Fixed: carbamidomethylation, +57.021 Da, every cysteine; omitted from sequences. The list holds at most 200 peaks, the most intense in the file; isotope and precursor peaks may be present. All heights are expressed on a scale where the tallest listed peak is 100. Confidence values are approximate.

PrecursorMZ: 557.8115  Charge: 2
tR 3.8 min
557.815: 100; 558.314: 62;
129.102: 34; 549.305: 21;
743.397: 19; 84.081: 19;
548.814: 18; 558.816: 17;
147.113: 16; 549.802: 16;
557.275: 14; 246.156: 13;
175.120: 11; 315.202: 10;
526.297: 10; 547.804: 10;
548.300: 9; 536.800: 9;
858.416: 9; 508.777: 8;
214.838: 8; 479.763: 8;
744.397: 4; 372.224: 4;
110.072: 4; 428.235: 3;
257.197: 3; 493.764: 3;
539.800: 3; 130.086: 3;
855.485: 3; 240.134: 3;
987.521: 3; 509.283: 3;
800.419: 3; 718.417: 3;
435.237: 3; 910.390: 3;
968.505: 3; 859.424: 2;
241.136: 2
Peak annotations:
147.113: y1 +K
315.202: y3 +PA
743.397: y7
858.416: y8 +D
493.764: y9²⁺ +K
257.197: b2 +KK
372.224: b3 +D
800.419: b7
968.505: b9 +PA
129.102: y1-H2O
130.086: y1-NH3
84.081: immonium K-NH3
744.397: y7 isotope
859.424: y8 isotope
Peptide call: KKDPTTEPAK
Estimated probability: 99%
Modifications: none
Molecular formula: C48H83N13O17
Calculated monoisotopic mass: 1113.6030 Da
Precursor mass error: +4.9 ppm
Share of listed intensity explained: 27%
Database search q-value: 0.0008
Protein: Sulfide:quinone oxidoreductase, mitochondrial (A0A7M7G480)
Position in protein: 443-452
Organism: Nasonia vitripennis
Precursor neutral mass: 1113.608 Da

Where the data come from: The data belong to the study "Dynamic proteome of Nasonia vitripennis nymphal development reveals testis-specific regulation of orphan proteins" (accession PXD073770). The specimen is from Nasonia vitripennis. Protease used: trypsin. Note that the instrument was Q Exactive HF.